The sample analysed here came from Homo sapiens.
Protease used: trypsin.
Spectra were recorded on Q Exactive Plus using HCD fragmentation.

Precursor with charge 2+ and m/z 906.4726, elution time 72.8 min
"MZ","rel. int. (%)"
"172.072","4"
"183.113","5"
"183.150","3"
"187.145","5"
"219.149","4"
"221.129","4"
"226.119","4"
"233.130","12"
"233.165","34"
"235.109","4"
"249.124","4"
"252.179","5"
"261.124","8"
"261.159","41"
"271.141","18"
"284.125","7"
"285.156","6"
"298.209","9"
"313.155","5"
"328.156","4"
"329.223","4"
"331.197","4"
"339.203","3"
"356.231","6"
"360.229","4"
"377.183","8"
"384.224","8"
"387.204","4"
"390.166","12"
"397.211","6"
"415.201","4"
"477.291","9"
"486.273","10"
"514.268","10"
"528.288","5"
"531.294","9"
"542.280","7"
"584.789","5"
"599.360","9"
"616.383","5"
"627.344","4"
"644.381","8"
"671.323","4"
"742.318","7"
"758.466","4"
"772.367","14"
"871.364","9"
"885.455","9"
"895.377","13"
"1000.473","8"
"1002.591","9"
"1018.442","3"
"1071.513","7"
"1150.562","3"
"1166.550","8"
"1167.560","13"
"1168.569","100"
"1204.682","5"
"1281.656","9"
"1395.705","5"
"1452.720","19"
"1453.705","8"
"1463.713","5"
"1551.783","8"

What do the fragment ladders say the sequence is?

Precursor record: m/z 906.4726 | charge 2+ | neutral mass 1810.931 Da.

Start at 19.018 (water plus a proton) and follow the y series from the C-terminus:
y ion 298.209: +279.191 = an unresolved gap
y ion 542.280: +244.071 = a gap (could be D + E, or M(+15.99) + P, in either order)
y ion 671.323: +129.043 = E
y ion 772.367: +101.044 = T
y ion 885.455: +113.088 = L/I
y ion 1000.473: +115.018 = D
y ion 1071.513: +71.040 = A
y ion 1168.569: +97.056 = P
y ion 1281.656: +113.087 = L/I
y ion 1395.705: +114.049 = N
y ion 1452.720: +57.015 = G
y ion 1551.783: +99.063 = V
Whole peptide (MH+) minus the last y ion: 260.15 = a gap (could be F + L/I, in either order)

The b-ion series, read from the N-terminus, with a start of 1.007 (one proton):
b2 261.159: +260.152 = a gap (could be F + L/I, in either order)
b3 360.229: +99.070 = V
b5 531.294: +171.065 = a gap (could be G + N, in either order)
b6 644.381: +113.087 = L/I

Result: {260.152}VGNLPADLTE{244.071}{279.191}, incomplete where a mass is shown. L = Leu or Ile.

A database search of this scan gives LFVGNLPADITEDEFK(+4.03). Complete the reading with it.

260.152 Da is LF, whose residues add up to 260.152.
244.071 Da is DE, whose residues add up to 244.070.
279.191 Da is FK(+4.03), whose residues add up to 279.188.
Total: 1810.929 Da calculated, 1810.931 Da from the precursor.

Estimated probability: 99%
Peak assignments:
172.07 int. GN
233.17 a2
261.16 b2
271.14 int. VGN
284.13 int. PAD
285.16 int. GNL
298.21 y2
360.23 b3
384.22 int. VGNL
397.21 int. LPAD
514.27 b5-NH3
531.29 b5
542.28 y4
584.79 y10++
616.38 a6
627.34 b6-NH3
644.38 b6
671.32 y5
772.37 y6
885.46 y7
1000.47 y8
1071.51 y9
1150.56 y10-H2O
1168.57 y10
1281.66 y11
1395.71 y12
1452.72 y13
1551.78 y14